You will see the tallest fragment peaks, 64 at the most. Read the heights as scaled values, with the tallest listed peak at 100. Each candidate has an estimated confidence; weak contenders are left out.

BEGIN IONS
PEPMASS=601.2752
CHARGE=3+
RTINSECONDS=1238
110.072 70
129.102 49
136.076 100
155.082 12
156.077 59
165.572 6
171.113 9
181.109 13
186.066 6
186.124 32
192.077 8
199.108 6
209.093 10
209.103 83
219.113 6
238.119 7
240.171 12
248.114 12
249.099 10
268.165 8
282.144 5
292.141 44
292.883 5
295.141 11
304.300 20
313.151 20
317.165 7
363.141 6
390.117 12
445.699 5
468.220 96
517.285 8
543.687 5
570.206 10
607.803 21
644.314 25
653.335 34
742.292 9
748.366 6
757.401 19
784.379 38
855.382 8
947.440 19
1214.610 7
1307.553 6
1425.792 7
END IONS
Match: AHT(ph)PTPGIYMGKPSQH
Chance of being right: 99%
Modified residues: phosphorylation on T3; Error: +1.1 ppm; Source protein: RRM domain-containing protein (A0A913WWF5); Species: Exaiptasia diaphana; Precursor neutral mass: 1800.804 Da; Residues whose order the peaks leave open: A1-H2, P4-T5, P6-G7, G11-K12, P13-Q15
Fragment matches: imm H 110.07, imm Y 136.08, internal PG 155.08, y1 156.08, internal GI 171.11, a2 181.11, internal GK 186.12, internal PT 199.11, b2 209.10, internal PGI 268.17, b3-H3PO4 292.14, internal PSQ-H2O 295.14, internal PSQ 313.15, internal MGK 317.17, b3 390.12, y4 468.22, b5-H2O 570.21, y11(2+) 607.80, b7-H3PO4 644.31, y6 653.34, b7 742.29, y14-H3PO4(2+) 748.37, b8-H3PO4 757.40, y7 784.38, b8 855.38, y8 947.44

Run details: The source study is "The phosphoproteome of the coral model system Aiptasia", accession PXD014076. Taxon: Exaiptasia diaphana. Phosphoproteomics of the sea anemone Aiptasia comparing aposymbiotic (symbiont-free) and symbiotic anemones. The peptides come from proteins digested with trypsin. The fragments were produced by HCD.